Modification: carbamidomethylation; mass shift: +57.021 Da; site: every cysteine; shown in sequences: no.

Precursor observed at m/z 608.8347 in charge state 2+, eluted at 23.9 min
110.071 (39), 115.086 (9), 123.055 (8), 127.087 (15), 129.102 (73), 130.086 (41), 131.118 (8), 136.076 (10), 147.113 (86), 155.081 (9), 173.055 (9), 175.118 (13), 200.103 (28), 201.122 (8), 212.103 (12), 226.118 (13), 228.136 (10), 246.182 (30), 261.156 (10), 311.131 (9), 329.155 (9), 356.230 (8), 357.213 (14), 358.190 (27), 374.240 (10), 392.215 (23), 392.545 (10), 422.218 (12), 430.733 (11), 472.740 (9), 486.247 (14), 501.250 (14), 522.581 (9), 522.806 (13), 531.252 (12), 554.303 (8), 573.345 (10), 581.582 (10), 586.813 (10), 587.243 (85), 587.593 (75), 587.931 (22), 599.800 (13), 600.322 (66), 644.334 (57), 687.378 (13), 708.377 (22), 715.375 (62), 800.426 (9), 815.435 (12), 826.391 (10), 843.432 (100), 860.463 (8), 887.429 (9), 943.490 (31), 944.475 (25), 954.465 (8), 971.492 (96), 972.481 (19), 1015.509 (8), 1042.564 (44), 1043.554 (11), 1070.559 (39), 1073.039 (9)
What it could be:
1. [+43.0058]-ERTTIAQQVK, leaning
Neutral mass: 1215.655 Da
Fragment annotation:
129.102	y1-H2O
130.086	y1-NH3
147.113	y1
173.055	b1
200.103	internal AQ
228.136	internal QV
246.182	y2
329.155	b2
356.230	y3-H2O
357.213	y3-NH3
358.190	b6^2+
374.240	y3
422.218	b7^2+
486.247	b8^2+
522.806	y9^2+
531.252	b4
573.345	y5
600.322	p-NH3^2+
644.334	b5
687.378	a6
715.375	b6
815.435	a7
826.391	b7-NH3
843.432	b7
943.490	a8
954.465	b8-NH3
971.492	b8
1042.564	a9
1070.559	b9

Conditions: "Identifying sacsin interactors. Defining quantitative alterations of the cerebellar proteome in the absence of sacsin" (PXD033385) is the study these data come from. Species listed for the study: Homo sapiens and Mus musculus. The sample: strain: C57BL/6; material: cerebellum; genotype: Sacs knockout; extract: whole tissue lysate (8 M urea); method: Orbitrap Exploris 480. The sample was digested using trypsin. Spectra were acquired by HCD fragmentation.